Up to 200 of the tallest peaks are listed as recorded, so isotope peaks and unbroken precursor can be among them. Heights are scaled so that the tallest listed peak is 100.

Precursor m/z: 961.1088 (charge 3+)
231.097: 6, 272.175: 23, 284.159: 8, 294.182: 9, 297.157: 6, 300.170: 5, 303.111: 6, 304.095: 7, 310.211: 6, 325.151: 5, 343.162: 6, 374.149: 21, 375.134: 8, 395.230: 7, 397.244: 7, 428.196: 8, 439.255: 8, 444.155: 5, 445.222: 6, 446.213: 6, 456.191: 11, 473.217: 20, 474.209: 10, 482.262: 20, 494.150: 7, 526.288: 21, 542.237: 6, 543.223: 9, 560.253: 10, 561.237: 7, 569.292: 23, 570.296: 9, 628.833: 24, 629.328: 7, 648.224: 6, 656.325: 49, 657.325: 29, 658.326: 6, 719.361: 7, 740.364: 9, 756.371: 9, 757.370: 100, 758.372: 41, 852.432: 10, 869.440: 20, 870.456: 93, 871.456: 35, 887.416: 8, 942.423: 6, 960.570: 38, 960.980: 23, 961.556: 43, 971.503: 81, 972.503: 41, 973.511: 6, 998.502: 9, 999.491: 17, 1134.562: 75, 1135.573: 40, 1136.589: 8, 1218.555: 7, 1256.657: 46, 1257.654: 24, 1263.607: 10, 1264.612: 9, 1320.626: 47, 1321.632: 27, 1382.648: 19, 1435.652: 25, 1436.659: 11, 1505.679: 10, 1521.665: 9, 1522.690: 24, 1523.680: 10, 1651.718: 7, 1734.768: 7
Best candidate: MGNAVSPVIEMTESN[Deamidated]GEYTLTSSSTFK - secure
Chemical formula: C122H193N29O47S2
Monoisotopic mass: 2880.3045 Da
Error: +0.0 ppm
Intensity explained: 71%
Source protein: Fatty acid-binding protein, muscle (NEZAVI_LOCUS14213, A0A9P0MVU7)
Measured neutral mass: 2880.305 Da
Residues the ladder does not order: M1-N3, P7-V8, M11-T12, F26-K27
Annotation: 294.182 = y2+, 395.230 = y3+, 482.262 = y4+, 569.292 = y5+, 656.325 = y6+, 757.370 = y7+, 870.456 = y8+, 971.503 = y9+, 1134.562 = y10+, 1263.607 = y11+, 1320.626 = y12+, 1435.652 = y13+, 1522.690 = y14+, 1651.718 = y15+, 942.423 = y17++, 303.111 = b3+, 374.149 = b4+, 473.217 = b5+, 560.253 = b6+, 756.371 = b8+, 869.440 = b9+, 998.502 = b10+, 1505.679 = y14-NH3+, 1734.768 = y16-H2O+, 456.191 = b5-NH3+, 542.237 = b6-H2O+, 543.223 = b6-NH3+, 852.432 = b9-NH3+, 445.222 = a5+, 231.097 = internal TE, 284.159 = internal VSP, 310.211 = internal PVI, 397.244 = internal SPVI, 439.255 = internal PVIE, 570.296 = internal PVIEM, 657.325 = y6+ isotope, 658.326 = y6+ 2nd isotope, 758.372 = y7+ isotope, 871.456 = y8+ isotope, 972.503 = y9+ isotope, 973.511 = y9+ 2nd isotope, 1135.573 = y10+ isotope, 1264.612 = y11+ isotope, 1321.632 = y12+ isotope, 1436.659 = y13+ isotope, 1523.680 = y14+ isotope

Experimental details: The sample derives from Nezara viridula. Salivary glands from four mature females dissected, crushed and sonicated in extraction buffer; reduced, alkylated, cleaned up with a 2D Clean-Up Kit, digested in solution with trypsin; LC-MS/MS on Q Exactive Plus, positive ion mode. Cleavage enzyme: trypsin. Instrument used: Q Exactive Plus.